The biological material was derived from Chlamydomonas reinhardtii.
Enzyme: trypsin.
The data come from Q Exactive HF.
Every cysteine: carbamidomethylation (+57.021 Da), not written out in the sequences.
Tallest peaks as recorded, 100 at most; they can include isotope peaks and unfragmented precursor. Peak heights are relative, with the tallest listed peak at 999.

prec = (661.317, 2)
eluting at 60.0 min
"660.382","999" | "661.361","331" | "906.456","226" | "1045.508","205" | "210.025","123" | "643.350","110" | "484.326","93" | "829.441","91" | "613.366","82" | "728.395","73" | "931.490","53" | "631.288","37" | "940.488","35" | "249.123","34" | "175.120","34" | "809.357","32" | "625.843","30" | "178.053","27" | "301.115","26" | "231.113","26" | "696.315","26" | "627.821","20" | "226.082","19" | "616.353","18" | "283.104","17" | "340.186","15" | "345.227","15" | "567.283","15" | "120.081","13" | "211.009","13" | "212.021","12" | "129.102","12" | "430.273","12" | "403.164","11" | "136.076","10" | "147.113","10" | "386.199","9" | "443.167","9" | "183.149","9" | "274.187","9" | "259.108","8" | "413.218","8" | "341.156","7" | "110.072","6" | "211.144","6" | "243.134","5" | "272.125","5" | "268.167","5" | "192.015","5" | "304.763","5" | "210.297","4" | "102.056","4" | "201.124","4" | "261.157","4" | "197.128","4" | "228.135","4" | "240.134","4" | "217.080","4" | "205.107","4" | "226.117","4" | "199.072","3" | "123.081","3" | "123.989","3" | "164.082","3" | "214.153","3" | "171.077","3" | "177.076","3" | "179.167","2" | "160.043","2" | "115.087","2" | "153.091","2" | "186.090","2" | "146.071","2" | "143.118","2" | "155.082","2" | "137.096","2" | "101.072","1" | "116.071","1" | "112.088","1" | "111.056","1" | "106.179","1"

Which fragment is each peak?
y1 +R 175.120
y2 +V 274.187
y4 +PI 484.326
y5 +E 613.366
y6 +D 728.395
y7 +T 829.441
y9 +DT 1045.508
b2-H2O 259.108
a1 102.056
a2 249.123
internal EPI 340.186
R-NH3 immonium 112.088
F immonium 120.081

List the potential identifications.
EFDTTDEPIVR (prob. 99%)

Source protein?
Uncharacterized protein (CHLRE_16g658526v5, A0A2K3CTC6), residues 674 to 684.